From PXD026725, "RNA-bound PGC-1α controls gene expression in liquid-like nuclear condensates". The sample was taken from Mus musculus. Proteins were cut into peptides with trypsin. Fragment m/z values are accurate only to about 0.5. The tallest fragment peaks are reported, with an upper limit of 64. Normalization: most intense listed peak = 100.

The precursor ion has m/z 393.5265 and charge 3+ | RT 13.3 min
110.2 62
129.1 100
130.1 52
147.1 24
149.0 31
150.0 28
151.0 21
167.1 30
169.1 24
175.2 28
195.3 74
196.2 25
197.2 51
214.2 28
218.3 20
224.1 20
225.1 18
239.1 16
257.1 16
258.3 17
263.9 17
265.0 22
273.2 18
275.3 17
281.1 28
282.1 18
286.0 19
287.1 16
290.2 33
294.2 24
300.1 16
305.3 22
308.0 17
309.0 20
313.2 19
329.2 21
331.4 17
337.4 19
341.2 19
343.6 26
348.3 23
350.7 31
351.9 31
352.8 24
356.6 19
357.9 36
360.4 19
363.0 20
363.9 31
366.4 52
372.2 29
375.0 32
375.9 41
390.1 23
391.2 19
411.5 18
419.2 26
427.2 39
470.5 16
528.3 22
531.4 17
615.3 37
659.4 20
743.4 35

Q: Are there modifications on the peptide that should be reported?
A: No modification to report.

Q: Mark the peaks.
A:
- y2 +RD, 290.2
- y3 +H, 427.2
- y4 +T, 528.3
- y5 +S, 615.3
- y6 +Q, 743.4
- y6(2+), 372.2
- b4-NH3, 419.2
- a2 or y3(2+), 214.2
- immonium H, 110.2

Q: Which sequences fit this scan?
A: QLGHQSTHRD
Posterior probability: 0.98